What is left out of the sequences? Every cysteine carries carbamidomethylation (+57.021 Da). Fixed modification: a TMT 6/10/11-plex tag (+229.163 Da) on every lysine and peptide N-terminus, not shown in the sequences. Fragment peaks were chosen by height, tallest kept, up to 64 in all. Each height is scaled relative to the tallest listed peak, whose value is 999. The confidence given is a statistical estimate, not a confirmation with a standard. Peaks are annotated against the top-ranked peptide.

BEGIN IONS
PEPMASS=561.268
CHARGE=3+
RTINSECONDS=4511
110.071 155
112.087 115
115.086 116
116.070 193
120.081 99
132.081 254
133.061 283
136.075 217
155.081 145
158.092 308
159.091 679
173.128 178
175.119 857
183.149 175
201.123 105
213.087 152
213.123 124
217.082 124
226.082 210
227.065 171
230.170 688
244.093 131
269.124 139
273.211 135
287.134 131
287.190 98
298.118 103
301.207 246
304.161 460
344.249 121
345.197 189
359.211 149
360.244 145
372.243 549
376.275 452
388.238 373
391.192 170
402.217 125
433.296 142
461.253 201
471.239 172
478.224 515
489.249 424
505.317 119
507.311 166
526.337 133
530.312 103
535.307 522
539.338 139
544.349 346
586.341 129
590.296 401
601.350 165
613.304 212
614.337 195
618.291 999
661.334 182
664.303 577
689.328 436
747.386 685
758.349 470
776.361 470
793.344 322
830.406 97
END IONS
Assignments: [(112.087, "R-NH3 immonium"), (158.092, "y1-NH3"), (159.091, "W immonium"), (173.128, "int SL-CO"), (175.119, "y1"), (201.123, "int SL"), (217.082, "int SE"), (230.170, "whole tag"), (287.134, "y2-NH3"), (304.161, "y2"), (345.197, "b1"), (391.192, "y3"), (402.217, "b2"), (461.253, "a3"), (471.239, "b3-H2O"), (478.224, "y4"), (489.249, "b3"), (590.296, "a4"), (618.291, "b4"), (661.334, "a5"), (664.303, "y5"), (689.328, "b5"), (758.349, "b6-H2O"), (776.361, "b6"), (793.344, "y6")]
First choice: DGSEASLEWSSER
Estimated probability: 99%
Modified residues: only the fixed ones | Chemical formula: C67[13C]4H109N18[15N]O28 | Explained intensity: 53% | Measured neutral mass: 1680.782 Da | Order not shown by the fragments: none

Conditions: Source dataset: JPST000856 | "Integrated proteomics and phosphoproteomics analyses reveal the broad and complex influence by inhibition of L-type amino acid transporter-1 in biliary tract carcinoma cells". The analysed material came from Homo sapiens. Sample details: strain: KKU-100; material: biliary tract cancer cells; extract: whole proteome. The protein sample was treated with trypsin for digestion. Instrument: Q Exactive.